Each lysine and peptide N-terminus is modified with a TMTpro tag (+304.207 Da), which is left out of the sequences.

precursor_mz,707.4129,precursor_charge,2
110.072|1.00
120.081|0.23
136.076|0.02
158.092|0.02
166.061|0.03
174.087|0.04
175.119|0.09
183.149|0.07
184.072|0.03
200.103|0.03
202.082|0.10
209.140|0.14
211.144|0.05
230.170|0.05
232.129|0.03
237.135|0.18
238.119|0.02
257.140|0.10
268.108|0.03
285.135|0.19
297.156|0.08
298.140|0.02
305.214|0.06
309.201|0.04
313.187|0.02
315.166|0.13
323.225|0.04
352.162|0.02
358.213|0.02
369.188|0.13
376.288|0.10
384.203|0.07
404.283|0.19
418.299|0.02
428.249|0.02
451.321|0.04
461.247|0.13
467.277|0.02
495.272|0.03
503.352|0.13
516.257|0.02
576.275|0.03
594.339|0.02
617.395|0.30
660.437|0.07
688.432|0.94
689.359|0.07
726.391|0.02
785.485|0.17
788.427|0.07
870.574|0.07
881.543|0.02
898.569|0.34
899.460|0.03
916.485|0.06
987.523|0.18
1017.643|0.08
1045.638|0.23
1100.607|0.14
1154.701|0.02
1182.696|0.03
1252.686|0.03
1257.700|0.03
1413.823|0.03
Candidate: VVNAPIFHVN
Posterior probability: 0.99
Molecular formula: C60[13C]7H105N15[15N]2O16 | Calculated mass: 1412.8101 Da | Bond coverage: 8 of 9 | Measured neutral mass: 1412.811 Da | Termini: one end was not made by the enzyme | Order not shown by the fragments: V9-N10
Ion assignments:
ion	m/z
y2	232.129
y3	369.188
y4	516.257
y6	726.391
b1	404.283
b2	503.352
b3	617.395
b4	688.432
b5	785.485
b6	898.569
b7	1045.638
b8	1182.696
y3-NH3	352.162
b6-NH3	881.543
a1	376.288
a4	660.437
a6	870.574
a7	1017.643
a8	1154.701
p	1413.823
int PI-CO	183.149
int HV-CO	209.140
int PI	211.144
int HV	237.135
int FH-CO	257.140
int FH	285.135
int PIF	358.213
int FHV	384.203
int PIFH	495.272
int PIFHV	594.339
imm. H	110.072
imm. F	120.081
cleaved tag	305.214

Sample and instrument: Source species: Homo sapiens. The protease used was trypsin. Instrument: Q Exactive HF-X. Fragment peaks have been charge-reduced to 1+ wherever their charge could be determined.